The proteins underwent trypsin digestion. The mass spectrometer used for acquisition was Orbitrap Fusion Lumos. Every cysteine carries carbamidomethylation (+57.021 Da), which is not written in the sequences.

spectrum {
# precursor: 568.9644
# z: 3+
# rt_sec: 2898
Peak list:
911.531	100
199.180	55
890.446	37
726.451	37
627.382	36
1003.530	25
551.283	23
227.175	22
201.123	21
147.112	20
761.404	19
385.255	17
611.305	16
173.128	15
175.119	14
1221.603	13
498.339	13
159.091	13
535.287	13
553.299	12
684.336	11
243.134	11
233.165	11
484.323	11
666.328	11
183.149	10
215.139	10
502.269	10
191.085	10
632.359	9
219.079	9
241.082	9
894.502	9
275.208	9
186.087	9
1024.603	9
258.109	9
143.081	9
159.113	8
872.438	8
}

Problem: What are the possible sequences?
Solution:
1. QELIAM[+15.9949]LEEDELKK [0.99]

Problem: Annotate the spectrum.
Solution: 890.446 [y7], 1003.530 [y8], 147.112 [y1], 761.404 [y6], 611.305 [y10++], 1221.603 [y10], 684.336 [b6-H2O], 502.269 [y8++], 632.359 [y5], 241.082 [b2-NH3], 275.208 [y2], 258.109 [b2], 872.438 [y7-H2O]

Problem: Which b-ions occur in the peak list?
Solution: b2.

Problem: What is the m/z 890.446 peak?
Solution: m/z 890.446 is assigned as y7, that is, the last 7 residues (EEDELKK), charge 1+.

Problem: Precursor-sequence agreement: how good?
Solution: The calculated m/z is 568.9623, so the error is +3.6 ppm.

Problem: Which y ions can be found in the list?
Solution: y1, y2, y5, y6, y7, y8 and y10.